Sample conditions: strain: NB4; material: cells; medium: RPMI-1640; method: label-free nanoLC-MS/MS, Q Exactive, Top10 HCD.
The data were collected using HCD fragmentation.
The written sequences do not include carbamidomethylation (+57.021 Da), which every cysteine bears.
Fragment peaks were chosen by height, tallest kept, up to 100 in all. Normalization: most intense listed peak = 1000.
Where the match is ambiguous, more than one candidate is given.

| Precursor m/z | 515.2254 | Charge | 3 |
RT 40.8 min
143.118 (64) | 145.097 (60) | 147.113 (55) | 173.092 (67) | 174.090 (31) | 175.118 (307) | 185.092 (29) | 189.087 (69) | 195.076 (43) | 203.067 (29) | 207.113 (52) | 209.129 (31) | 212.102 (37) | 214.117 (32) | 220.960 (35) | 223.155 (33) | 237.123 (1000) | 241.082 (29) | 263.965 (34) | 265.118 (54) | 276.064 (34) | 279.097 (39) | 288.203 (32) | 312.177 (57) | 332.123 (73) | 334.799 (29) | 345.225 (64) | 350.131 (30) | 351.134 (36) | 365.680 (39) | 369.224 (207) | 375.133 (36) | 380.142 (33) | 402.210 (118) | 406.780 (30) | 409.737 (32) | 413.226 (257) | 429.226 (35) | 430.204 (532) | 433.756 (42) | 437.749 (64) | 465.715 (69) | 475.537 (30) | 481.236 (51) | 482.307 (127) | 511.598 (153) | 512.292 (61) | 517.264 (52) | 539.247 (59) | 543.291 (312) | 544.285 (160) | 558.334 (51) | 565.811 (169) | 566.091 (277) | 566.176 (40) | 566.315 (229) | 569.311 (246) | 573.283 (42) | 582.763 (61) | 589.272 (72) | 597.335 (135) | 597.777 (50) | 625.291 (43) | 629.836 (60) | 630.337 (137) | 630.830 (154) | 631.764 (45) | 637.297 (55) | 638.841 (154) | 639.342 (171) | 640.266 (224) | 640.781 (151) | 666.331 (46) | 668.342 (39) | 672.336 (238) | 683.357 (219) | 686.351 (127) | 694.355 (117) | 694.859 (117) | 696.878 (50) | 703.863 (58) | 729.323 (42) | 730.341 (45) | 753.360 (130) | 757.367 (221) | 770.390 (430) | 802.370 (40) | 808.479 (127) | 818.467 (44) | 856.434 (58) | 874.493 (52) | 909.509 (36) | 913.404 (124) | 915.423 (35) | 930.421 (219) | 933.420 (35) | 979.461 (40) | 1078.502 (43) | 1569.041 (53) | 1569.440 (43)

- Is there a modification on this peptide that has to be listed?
  No reportable modification.

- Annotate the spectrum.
  y1 at 175.118, y2 at 312.177, y3 at 413.226, y3++ at 207.113, y4 at 512.292, y5 at 569.311, y6 at 683.357, y7 at 770.390, y8 at 930.421, y8++ at 465.715, y9++ at 539.247, y10++ at 582.763, y11++ at 640.266, b2 at 265.118, b3 at 380.142, y6-NH3 at 666.331, y7-NH3 at 753.360, y8-NH3 at 913.404, y11-NH3++ at 631.764, a2 at 237.123, int(DSF-H2O) at 332.123, int(DSF) at 350.131

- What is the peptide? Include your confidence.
  TYDSFCSNGVTHR
Certainty: 99%

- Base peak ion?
  m/z 237.123 is labelled a2, which refers to the first 2 residues (TY), charge 1+, minus CO.